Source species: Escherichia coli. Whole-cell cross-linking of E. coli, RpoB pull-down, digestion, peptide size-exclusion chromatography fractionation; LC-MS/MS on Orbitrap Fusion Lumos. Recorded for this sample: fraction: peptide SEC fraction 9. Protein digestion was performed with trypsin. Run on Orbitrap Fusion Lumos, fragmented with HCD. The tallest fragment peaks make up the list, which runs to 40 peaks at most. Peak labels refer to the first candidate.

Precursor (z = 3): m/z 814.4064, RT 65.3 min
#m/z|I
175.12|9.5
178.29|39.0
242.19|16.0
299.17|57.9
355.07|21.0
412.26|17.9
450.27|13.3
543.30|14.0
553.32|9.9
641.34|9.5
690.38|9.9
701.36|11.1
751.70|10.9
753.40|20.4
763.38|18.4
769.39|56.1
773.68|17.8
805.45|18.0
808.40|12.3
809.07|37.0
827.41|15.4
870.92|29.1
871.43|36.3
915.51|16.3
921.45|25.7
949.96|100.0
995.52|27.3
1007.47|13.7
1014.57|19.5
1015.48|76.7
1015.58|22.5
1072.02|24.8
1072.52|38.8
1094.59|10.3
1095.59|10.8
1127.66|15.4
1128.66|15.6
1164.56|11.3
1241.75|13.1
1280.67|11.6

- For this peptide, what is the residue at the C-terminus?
  Arginine, symbol R.

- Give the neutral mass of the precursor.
  2440.197 Da; that is (m/z − 1.00728) times 3.

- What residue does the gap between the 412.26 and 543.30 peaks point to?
  With a residue mass of 131.04, methionine (M) matches the gap of 131.04.

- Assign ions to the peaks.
  175.12 is y1+, 299.17 is b3+, 412.26 is b4+, 543.30 is b5+, 553.32 is y5+, 690.38 is y6+, 701.36 is b7+, 763.38 is y14++, 808.40 is prec-H2O+++, 827.41 is y15++, 870.92 is y16++, 871.43 is y16++ iso1, 921.45 is y17++, 949.96 is y18++, 995.52 is y9+, 1015.48 is y19++, 1072.02 is y20++, 1072.52 is y20++ iso1, 1094.59 is y10+, 1095.59 is y10+ iso1, 1164.56 is y22++, 1280.67 is y11+

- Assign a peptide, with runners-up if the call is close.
  #1 IGQLMGTSQGGMWVGTFHGLAHR (firm)